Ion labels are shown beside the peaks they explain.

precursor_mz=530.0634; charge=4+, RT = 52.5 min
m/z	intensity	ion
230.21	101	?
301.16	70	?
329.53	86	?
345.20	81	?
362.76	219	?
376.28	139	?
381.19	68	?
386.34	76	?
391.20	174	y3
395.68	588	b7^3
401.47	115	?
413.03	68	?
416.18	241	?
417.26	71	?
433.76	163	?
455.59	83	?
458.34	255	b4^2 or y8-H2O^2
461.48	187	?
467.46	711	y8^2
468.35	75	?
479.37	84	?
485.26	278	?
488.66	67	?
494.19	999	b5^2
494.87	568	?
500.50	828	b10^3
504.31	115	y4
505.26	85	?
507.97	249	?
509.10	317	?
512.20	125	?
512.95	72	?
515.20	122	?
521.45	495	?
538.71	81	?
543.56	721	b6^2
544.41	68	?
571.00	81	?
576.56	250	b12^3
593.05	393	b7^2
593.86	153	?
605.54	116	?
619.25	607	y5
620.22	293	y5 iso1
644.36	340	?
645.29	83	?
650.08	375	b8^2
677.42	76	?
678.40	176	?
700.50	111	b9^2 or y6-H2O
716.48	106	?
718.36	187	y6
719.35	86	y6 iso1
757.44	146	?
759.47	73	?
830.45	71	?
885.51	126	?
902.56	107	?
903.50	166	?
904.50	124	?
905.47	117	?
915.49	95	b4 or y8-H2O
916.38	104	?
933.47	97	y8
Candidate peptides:
  K(tmt)K(tmt)AEAVVNTVDISER | 90%
PTMs: a TMT 6/10/11-plex tag on K1 and a TMT 6/10/11-plex tag on K2; Calculated mass: 2116.2258 Da; Mass error: -0.6 ppm; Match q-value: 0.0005; Organism: Homo sapiens; Residues the ladder does not order: K1-A5, S13-R15

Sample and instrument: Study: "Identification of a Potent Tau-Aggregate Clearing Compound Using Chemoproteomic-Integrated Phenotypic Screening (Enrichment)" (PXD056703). The sample was taken from Homo sapiens. Recorded for this sample: strain: SH-SY5Y; material: cell lysate; extract: streptavidin enrichment of probe-labelled proteins. The peptides come from proteins digested with trypsin. Which instrument and fragmentation? Orbitrap Fusion Lumos and CID. Fragments were measured at unit resolution, so match them within 0.5 m/z.